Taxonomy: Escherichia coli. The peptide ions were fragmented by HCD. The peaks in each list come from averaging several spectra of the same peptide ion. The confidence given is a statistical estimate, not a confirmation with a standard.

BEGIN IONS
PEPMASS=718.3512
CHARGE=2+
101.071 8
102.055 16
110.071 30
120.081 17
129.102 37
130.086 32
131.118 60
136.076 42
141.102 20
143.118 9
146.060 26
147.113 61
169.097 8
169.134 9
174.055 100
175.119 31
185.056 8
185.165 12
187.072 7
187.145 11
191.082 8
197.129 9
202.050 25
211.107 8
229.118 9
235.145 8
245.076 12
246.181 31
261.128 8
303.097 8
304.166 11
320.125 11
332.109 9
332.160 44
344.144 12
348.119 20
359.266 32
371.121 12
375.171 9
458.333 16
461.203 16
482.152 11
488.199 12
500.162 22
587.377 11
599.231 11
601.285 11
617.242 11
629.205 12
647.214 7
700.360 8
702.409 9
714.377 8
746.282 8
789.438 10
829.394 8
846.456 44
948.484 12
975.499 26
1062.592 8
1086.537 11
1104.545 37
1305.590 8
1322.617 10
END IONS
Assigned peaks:
147.113  y1 +K
246.181  y2 +V
359.266  y3 +L
458.333  y4 +V
587.377  y5 +E
702.409  y6 +D
789.438  y7 +S
846.456  y8 +G
975.499  y9 +E
1104.545  y10 +E
1322.617  y11 +W(diox)
332.160  b2 +IW(diox)
461.203  b3 +E
129.102  y1-H2O
130.086  y1-NH3
1086.537  y10-H2O
1305.590  y11-NH3
304.166  a2
332.109  internal-SDE
344.144  internal-DEV
102.055  imm. E
Likeliest peptide: IW(diox)EEGSDEVLVK
Estimated probability: 99%
Monoisotopic mass: 1434.6878 Da
Matched intensity: 41%
Bonds covered: 11 of 11
Protein match: Uncharacterized protein YccJ (yccJ, P0AB14)
Protein positions: 42-53
Taxon: Escherichia coli